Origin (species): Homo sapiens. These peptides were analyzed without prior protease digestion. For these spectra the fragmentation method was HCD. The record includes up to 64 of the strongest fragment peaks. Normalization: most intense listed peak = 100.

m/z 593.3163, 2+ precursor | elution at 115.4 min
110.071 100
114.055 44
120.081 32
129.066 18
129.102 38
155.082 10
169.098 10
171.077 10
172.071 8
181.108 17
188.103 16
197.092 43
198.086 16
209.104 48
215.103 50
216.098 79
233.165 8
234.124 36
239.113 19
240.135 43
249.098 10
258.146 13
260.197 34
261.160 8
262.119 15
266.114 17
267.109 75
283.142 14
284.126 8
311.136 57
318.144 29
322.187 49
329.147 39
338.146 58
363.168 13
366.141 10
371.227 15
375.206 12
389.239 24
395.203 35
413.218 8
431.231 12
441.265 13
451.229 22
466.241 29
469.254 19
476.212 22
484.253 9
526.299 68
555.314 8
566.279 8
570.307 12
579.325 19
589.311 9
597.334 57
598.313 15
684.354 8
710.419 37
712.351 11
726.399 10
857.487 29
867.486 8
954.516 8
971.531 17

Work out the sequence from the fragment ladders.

In neutral form, the 2+ precursor at m/z 593.3163 has a mass of 1184.618 Da.

Series: y; read from: C-terminus; start: water plus a proton (19.018):
y2 260.197: +241.179 = a gap consistent with K + L/I
y3 389.239: +129.042 = E
y4 526.299: +137.060 = H
y5 597.334: +71.035 = A
y6 710.419: +113.085 = L/I
y7 857.487: +147.068 = F
y8 971.531: +114.044 = N
Interval from the last y ion to the full peptide (MH+): 214.09 = a gap consistent with D + V

b series, read from the N-terminus, beginning at a proton (1.007):
b1 114.055: +113.048 = A with the terminal +42.01
b2 215.103: +101.048 = T
b3 329.147: +114.044 = N
b4 476.212: +147.065 = F

What the steps support is [Acetyl]-ATNFLAHE[gap 241.179]; they leave the rest open. Read L as L or I.

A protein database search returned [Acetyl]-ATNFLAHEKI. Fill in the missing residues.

Gap 241.179 -> KI (241.179)
Its calculated mass is 1184.619 Da, and the precursor gives 1184.618.

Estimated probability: 0.99
Assignments:
110.071: immonium H
114.055: b1+
120.081: immonium F
181.108: internal AH-CO
188.103: internal TN-CO
197.092: b2-H2O+
198.086: internal TN-H2O
209.104: internal AH
215.103: b2+
216.098: internal TN
233.165: internal FL-CO
234.124: internal NF-CO
239.113: internal HE-CO
240.135: internal EK-H2O
249.098: internal HE-H2O
258.146: internal EK
260.197: y2+
261.160: internal FL
262.119: internal NF
267.109: internal HE
311.136: b3-H2O+
322.187: internal LAH
329.147: b3+
338.146: internal AHE
363.168: internal TNF
371.227: y3-H2O+
375.206: internal NFL
389.239: y3+
395.203: internal HEK
451.229: internal LAHE
466.241: internal AHEK
469.254: internal FLAH
476.212: b4+
526.299: y4+
579.325: y5-H2O+
597.334: y5+
710.419: y6+
857.487: y7+
971.531: y8+